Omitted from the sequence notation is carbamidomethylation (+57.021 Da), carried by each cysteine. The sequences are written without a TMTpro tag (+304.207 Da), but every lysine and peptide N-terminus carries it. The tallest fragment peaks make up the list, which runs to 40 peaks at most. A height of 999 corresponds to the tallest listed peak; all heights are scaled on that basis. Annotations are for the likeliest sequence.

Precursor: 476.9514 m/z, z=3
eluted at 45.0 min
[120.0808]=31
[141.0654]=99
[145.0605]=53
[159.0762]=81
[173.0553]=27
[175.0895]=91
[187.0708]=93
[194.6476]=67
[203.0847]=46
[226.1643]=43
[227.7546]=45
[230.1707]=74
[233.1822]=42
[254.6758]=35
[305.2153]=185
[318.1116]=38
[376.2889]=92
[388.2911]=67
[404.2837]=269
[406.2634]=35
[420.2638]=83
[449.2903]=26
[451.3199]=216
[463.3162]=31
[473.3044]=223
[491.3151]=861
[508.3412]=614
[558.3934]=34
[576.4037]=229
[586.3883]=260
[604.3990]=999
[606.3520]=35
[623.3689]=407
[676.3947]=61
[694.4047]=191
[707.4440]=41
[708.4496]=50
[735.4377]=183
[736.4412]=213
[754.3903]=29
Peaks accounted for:
604.3990: b3
491.3151: b2
508.3412: y2
623.3689: y3
404.2837: b1
586.3883: b3-H2O
576.4037: a3
473.3044: b2-H2O
451.3199: y1
694.4047: y4
305.2153: whole tag
735.4377: b4
187.0708: int AD
376.2889: a1
175.0895: int MA-CO
159.0762: int AD-CO
676.3947: y4-H2O
145.0605: int DG-CO
203.0847: int MA
226.1643: y1++
707.4440: a4
318.1116: int MAD
254.6758: y2++
463.3162: a2
173.0553: int DG
Likeliest peptide: VSLMADGK
Match confidence: 0.99
Mods: only the fixed ones
Monoisotopic mass: 1427.8303 Da
Matched intensity: 85%
Bonds covered: 7 of 7
Protein's organism: Homo sapiens
Neutral mass: 1427.832 Da

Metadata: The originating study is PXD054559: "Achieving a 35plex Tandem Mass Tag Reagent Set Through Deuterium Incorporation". Sample source (organism): Homo sapiens. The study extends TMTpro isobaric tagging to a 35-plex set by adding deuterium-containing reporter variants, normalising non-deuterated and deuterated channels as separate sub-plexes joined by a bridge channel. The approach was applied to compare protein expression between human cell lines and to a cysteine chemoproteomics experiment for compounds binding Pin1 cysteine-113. Sample conditions: material: cells. The proteins were cleaved with trypsin. Fragmentation was carried out by HCD.